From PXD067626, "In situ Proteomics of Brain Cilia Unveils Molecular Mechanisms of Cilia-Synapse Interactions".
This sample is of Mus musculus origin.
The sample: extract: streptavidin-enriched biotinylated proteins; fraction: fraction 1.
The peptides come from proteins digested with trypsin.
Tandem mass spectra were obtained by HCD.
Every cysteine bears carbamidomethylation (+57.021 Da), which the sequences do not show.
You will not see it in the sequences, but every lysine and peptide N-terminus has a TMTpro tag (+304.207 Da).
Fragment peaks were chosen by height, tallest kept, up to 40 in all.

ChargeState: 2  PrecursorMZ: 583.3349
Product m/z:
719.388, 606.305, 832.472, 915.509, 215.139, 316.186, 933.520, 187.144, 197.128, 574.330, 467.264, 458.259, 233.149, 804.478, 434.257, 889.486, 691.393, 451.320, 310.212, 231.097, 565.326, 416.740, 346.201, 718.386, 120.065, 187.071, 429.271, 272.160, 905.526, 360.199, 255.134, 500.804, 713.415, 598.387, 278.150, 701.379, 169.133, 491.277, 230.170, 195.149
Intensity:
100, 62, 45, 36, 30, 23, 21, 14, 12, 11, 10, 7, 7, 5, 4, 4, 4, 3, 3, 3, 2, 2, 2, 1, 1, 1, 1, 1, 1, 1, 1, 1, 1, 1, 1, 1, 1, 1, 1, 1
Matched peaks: 120.065 (y1); 233.149 (y2); 434.257 (b1); 491.277 (b2); 606.305 (b3); 719.388 (b4); 832.472 (b5); 933.520 (b6); 215.139 (y2-H2O); 316.186 (y3-H2O); 429.271 (y4-H2O); 701.379 (b4-H2O); 915.509 (b6-H2O); 691.393 (a4); 804.478 (a5); 905.526 (a6); 574.330 (precursor-H2O++)
ID: EGDIITLT - 85% / EGDLITLT - 15%
Leucine and isoleucine cannot be told apart here.
Mods: only the fixed ones
Monoisotopic mass: 1164.6563 Da
Error: -0.9 ppm
Bond coverage: 7 of 7
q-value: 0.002
Measured neutral mass: 1164.655 Da
Specificity: one end was not made by the enzyme
Residues the ladder does not order: none